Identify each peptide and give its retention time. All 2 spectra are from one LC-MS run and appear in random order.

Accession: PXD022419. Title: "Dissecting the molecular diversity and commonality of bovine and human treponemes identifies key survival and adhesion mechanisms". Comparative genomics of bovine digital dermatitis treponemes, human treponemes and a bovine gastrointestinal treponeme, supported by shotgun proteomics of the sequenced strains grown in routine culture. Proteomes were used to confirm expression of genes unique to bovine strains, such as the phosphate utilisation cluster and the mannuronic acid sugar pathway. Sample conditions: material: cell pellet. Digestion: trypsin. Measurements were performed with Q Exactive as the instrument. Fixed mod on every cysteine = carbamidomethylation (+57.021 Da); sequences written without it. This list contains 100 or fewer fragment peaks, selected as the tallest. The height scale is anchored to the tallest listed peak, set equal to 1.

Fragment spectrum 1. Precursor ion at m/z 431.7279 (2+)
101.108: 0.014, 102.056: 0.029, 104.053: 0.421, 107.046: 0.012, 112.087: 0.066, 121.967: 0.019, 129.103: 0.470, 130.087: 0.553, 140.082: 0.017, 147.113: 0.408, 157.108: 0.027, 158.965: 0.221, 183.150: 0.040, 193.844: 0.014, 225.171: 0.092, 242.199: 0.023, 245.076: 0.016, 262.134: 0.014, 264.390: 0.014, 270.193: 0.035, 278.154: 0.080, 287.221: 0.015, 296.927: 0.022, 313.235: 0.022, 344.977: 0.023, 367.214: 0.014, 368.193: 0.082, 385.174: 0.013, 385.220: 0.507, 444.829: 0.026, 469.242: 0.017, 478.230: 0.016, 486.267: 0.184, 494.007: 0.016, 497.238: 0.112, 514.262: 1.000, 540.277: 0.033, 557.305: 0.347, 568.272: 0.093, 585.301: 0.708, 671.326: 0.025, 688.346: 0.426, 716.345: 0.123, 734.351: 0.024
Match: RIDEAMK
Match confidence: near certain
Peak identities: 147.113 = y1+ | 278.154 = y2+ | 478.230 = y4+ | 270.193 = b2+ | 385.220 = b3+ | 514.262 = b4+ | 585.301 = b5+ | 716.345 = b6+ | 129.103 = y1-H2O+ | 130.087 = y1-NH3+ | 368.193 = b3-NH3+ | 497.238 = b4-NH3+ | 568.272 = b5-NH3+ | 242.199 = a2+ | 486.267 = a4+ | 557.305 = a5+ | 688.346 = a6+ | 245.076 = int. DE | 101.108 = imm. K | 102.056 = imm. E | 104.053 = imm. M | 112.087 = imm. R-NH3
Elution time: 17.4 minutes

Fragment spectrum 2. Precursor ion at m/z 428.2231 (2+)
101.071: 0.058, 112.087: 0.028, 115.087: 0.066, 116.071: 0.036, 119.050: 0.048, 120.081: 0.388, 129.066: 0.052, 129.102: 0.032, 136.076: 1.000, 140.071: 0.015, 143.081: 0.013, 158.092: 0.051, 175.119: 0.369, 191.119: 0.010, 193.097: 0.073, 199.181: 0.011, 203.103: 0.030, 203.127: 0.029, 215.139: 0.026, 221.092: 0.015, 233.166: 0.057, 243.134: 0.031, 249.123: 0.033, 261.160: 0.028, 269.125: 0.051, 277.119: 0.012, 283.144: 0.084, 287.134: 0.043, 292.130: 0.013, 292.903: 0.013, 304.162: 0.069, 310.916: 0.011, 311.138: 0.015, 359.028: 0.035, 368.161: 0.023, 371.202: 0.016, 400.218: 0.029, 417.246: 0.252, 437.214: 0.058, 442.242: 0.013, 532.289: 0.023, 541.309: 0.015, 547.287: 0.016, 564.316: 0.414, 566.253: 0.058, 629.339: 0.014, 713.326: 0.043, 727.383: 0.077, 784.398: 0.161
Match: AGYFLER
Match confidence: near certain
Peak identities: 175.119 = y1+ | 304.162 = y2+ | 417.246 = y3+ | 564.316 = y4+ | 727.383 = y5+ | 784.398 = y6+ | 129.066 = b2+ | 292.130 = b3+ | 158.092 = y1-NH3+ | 287.134 = y2-NH3+ | 400.218 = y3-NH3+ | 547.287 = y4-NH3+ | 101.071 = a2+ | 193.097 = int. GY-CO | 215.139 = int. LE-CO | 221.092 = int. GY | 233.166 = int. FL-CO | 243.134 = int. LE | 261.160 = int. FL | 283.144 = int. YF-CO | 311.138 = int. YF | 368.161 = int. GYF | 112.087 = imm. R-NH3 | 120.081 = imm. F | 136.076 = imm. Y
Elution time: 39.8 minutes